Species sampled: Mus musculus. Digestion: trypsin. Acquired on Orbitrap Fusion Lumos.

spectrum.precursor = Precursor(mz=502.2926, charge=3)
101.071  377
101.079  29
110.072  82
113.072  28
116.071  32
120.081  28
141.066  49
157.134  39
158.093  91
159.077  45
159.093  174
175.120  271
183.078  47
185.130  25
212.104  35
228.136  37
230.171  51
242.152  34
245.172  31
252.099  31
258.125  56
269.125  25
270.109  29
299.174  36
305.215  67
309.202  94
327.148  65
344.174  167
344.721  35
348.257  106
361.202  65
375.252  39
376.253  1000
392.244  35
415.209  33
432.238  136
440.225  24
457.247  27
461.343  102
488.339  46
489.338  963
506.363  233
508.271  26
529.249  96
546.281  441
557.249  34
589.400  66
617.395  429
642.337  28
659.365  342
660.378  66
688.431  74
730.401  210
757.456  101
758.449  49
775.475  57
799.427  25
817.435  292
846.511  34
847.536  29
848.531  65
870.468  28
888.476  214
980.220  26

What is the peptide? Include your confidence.
(tmtpro)-ALQASALNAWR (almost certain)

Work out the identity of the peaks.
imm(Q) (101.071), internal AS-18 (141.066), internal AL-28 (157.134), y1-17 (158.093), internal AS (159.077), imm(W) (159.093), y1 (175.120), internal AL (185.130), internal LN (228.136), internal LQ (242.152), internal AW (258.125), internal ALN (299.174), cleaved tag (305.215), y2-17 (344.174), a1 (348.257), y2 (361.202), b1 (376.253), y3-17 (415.209), y3 (432.238), a2 (461.343), b2 (489.338), y4-17 (529.249), y4 (546.281), a3 (589.400), b3 (617.395), y5-17 (642.337), y5 (659.365), b4 (688.431), y6 (730.401), b5-18 (757.456), b5 (775.475), y7-18 (799.427), y7 (817.435), b6 (846.511), y8-18 (870.468), y8 (888.476)

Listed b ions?
b1, b2, b3, b4, b5 and b6.

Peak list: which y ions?
y1, y2, y3, y4, y5, y6, y7 and y8.

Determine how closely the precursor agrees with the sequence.
Calculated m/z: 502.2900; error: +5.1 ppm.

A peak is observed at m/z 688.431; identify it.
At m/z 688.431 the ion is b4, which denotes the first 4 residues (ALQA), charge 1+.